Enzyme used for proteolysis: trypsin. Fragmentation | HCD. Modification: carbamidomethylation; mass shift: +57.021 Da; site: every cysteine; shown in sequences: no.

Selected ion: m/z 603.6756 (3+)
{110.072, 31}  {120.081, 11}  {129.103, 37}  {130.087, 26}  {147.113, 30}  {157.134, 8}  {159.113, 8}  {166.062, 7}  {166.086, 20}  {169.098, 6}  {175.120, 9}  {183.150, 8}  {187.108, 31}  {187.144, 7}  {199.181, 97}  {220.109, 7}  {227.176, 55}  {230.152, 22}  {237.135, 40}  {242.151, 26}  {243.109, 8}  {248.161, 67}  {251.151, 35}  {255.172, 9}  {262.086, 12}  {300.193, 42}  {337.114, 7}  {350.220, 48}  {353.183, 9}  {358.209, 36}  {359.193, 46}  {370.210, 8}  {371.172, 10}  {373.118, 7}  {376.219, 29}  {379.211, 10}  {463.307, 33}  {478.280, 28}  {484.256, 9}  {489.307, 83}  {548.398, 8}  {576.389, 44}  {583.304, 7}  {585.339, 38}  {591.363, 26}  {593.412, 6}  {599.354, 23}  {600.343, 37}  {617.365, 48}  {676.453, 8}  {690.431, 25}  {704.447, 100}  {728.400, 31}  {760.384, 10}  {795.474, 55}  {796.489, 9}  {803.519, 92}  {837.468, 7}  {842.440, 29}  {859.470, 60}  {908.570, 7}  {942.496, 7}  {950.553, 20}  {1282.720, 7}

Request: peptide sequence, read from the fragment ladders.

For precursor m/z 603.6756 and charge 3+: neutral mass 1808.005 Da.

y series | from C-terminus | start H2O + H+ (19.018):
y1 147.113: +128.095 = K
y2 248.161: +101.048 = T
y3 376.219: +128.058 = Q
y4 489.307: +113.088 = L/I
y5 617.365: +128.058 = Q
y7 859.470: +242.105 = maybe N + Q; order not shown
Step from the last y ion to MH+: 949.54 = a gap of unknown composition

b-ion ladder, read starting at the N-terminus, from a single proton (1.007):
b2 227.176: +226.169 = possibly L/I + L/I
b4 463.307: +236.131 = maybe H + V; order not shown
b5 576.389: +113.082 = L/I
b6 704.447: +128.058 = Q
b7 803.519: +99.072 = V
b8 950.553: +147.034 = M(+15.99)

Reading, N- to C-terminus: [226.169][236.131]LQVM(ox)[242.105]QLQTK (unresolved stretches are given as masses). L is written for L/I.

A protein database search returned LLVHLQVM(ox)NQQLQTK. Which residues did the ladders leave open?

226.169 Da is LL, whose residues add up to 226.168.
236.131 Da is VH, whose residues add up to 236.127.
242.105 Da is NQ, whose residues add up to 242.102.
Peptide mass: 1807.998 Da (calculated).

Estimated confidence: 0.99
Fragment ions:
y1 +K	147.113
y2 +T	248.161
y3 +Q	376.219
y4 +L	489.307
y5 +Q	617.365
y7 +NQ	859.470
b2 +LL	227.176
b4 +VH	463.307
b5 +L	576.389
b6 +Q	704.447
b7 +V	803.519
b8 +M(ox)	950.553
y1-H2O	129.103
y1-NH3	130.087
y2-H2O	230.152
y3-H2O	358.209
y3-NH3	359.193
y5-H2O	599.354
y5-NH3	600.343
y6-NH3	728.400
y7-NH3	842.440
y11-CH4SO	1282.720
a2	199.181
a5	548.398
a6	676.453
int(VH)	237.135
int(LQ)	242.151
int(NQ)	243.109
int(HL)	251.151
int(M(ox)N)	262.086
int(LVH)	350.220
int(QQL)	370.210
int(NQQ)	371.172
int(HLQ)	379.211
int(VHLQ)	478.280
int(NQQL)	484.256
H immonium	110.072